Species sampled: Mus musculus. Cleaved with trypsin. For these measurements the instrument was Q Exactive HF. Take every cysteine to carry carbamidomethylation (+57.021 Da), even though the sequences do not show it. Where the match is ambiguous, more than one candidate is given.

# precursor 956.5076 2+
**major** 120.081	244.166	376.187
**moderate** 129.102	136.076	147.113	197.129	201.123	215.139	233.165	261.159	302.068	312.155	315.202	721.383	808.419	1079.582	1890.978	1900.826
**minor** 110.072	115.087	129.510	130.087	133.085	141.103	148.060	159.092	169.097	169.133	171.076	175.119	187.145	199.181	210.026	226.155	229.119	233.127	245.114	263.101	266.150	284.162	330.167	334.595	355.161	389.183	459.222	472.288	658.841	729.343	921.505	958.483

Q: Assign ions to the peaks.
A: [(147.113, "y1"), (244.166, "y2"), (315.202, "y3"), (721.383, "y7"), (808.419, "y8"), (921.505, "y9"), (1079.582, "y11"), (261.159, "b2"), (376.187, "b3"), (129.102, "y1-H2O"), (130.087, "y1-NH3"), (226.155, "y2-H2O"), (233.165, "a2"), (141.103, "AP-CO internal"), (169.097, "AP internal"), (187.145, "LT-CO internal"), (197.129, "LT-H2O internal"), (201.123, "LS internal"), (215.139, "LT internal"), (229.119, "DL internal"), (263.101, "FD internal"), (312.155, "DLT-H2O internal"), (330.167, "DLT internal"), (120.081, "imm(F)"), (136.076, "imm(Y)")]

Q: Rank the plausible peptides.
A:
* LFDLTSGVGTLSGSYVAPK 99%